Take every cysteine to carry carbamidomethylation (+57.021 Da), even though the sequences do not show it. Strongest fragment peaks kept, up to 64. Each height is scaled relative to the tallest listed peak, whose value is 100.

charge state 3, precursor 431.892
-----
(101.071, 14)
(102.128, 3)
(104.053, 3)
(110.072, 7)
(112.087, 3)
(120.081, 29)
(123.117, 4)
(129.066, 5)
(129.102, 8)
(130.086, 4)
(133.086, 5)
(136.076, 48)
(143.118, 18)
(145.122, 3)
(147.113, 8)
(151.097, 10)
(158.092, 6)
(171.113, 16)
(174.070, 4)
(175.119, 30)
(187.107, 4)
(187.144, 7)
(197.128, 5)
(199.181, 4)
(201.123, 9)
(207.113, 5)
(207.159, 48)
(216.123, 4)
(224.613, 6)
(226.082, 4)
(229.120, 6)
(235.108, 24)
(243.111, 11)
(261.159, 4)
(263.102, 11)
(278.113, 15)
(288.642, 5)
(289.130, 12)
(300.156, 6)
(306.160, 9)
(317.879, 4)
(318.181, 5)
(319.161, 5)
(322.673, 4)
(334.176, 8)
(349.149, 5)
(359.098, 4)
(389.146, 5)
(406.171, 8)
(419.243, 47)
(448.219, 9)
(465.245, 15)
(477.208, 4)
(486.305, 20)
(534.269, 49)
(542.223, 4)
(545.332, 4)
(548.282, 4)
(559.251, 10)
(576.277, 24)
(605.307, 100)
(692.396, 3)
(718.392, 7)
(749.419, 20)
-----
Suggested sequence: VAYNQIADIMR (near certain)
Modifications: none; Elemental formula: C56H92N16O17S; Calculated monoisotopic mass: 1292.6547 Da; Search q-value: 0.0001; Source protein: Myosin, light chain 1, alkali; skeletal, fast (myl1, Q6P0G6); Observed mass: 1292.654 Da; Residues the ladder does not order: V1-A2
Assigned peaks:
-----
(101.071, 14) <imm(Q)>
(102.128, 3) <?>
(104.053, 3) <imm(M)>
(110.072, 7) <?>
(112.087, 3) <imm(R-17)>
(120.081, 29) <?>
(123.117, 4) <?>
(129.066, 5) <?>
(129.102, 8) <?>
(130.086, 4) <?>
(133.086, 5) <?>
(136.076, 48) <imm(Y)>
(143.118, 18) <a2>
(145.122, 3) <?>
(147.113, 8) <?>
(151.097, 10) <?>
(158.092, 6) <y1-17>
(171.113, 16) <b2>
(174.070, 4) <?>
(175.119, 30) <y1>
(187.107, 4) <?>
(187.144, 7) <?>
(197.128, 5) <?>
(199.181, 4) <?>
(201.123, 9) <internal DI-28>
(207.113, 5) <internal AY-28>
(207.159, 48) <?>
(216.123, 4) <?>
(224.613, 6) <?>
(226.082, 4) <?>
(229.120, 6) <internal DI>
(235.108, 24) <internal AY>
(243.111, 11) <internal NQ>
(261.159, 4) <?>
(263.102, 11) <?>
(278.113, 15) <internal YN>
(288.642, 5) <?>
(289.130, 12) <y2-17>
(300.156, 6) <internal IAD>
(306.160, 9) <y2>
(317.879, 4) <?>
(318.181, 5) <?>
(319.161, 5) <?>
(322.673, 4) <?>
(334.176, 8) <b3>
(349.149, 5) <internal AYN>
(359.098, 4) <?>
(389.146, 5) <?>
(406.171, 8) <internal YNQ>
(419.243, 47) <y3>
(448.219, 9) <b4>
(465.245, 15) <?>
(477.208, 4) <internal AYNQ>
(486.305, 20) <?>
(534.269, 49) <y4>
(542.223, 4) <?>
(545.332, 4) <?>
(548.282, 4) <a5>
(559.251, 10) <b5-17>
(576.277, 24) <b5>
(605.307, 100) <y5>
(692.396, 3) <?>
(718.392, 7) <y6>
(749.419, 20) <?>
-----

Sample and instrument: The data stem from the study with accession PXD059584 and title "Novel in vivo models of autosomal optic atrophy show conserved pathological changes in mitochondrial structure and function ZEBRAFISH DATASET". Sample species: Danio rerio. The study tests how loss of Opa1, the gene behind autosomal optic atrophy, affects mitochondrial proteins in vivo, using zebrafish opa1 crispant larvae. Heads of opa1 crispant and buffer-injected control larvae at about 123 hours post fertilisation were compared by label-free proteomics. Proteins were cut into peptides with trypsin. Source instrument: Q Exactive. Where isotope peaks gave a fragment's charge, it was converted to its singly charged m/z.